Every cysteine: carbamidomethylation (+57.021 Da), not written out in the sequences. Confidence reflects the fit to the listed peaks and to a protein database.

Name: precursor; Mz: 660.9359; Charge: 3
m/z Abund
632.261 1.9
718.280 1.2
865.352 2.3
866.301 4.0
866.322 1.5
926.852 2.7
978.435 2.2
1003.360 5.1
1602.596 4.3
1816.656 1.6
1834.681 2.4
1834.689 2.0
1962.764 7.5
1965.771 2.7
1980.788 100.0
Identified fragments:
  866.301 y6
  1003.360 y7 +H
  632.261 y9^2+ +FL
  926.852 y14^2+
  718.280 b6
  865.352 b7 +F
  978.435 b8 +L
  1602.596 b12
  1834.681 b14 +MT
  1980.788 p
Top candidate: KGDQCEFLHEY[Phospho]DMTK
Reliability: 98%
Chemical formula: C81H122N21O31PS2
Theoretical neutral mass: 1979.7795 Da
Error: +3.2 ppm
Matched intensity: 89%
Cleavages seen: 7 of 14
Species: Homo sapiens
Neutral mass: 1979.786 Da
Residues whose order the peaks leave open: G2-E6, E10-D12, M13-T14

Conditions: Sample organism: Homo sapiens. HEK293T cells expressing GFP-fused SRC kinase domain variants were compared with GFP-only control cells. Phosphopeptides were enriched and analysed by phosphoproteomics to study the effects of the variants. The sample: strain: HEK293T; material: cell lysate; extract: TiO2 phosphopeptide enrichment. Enzyme used for proteolysis: trypsin.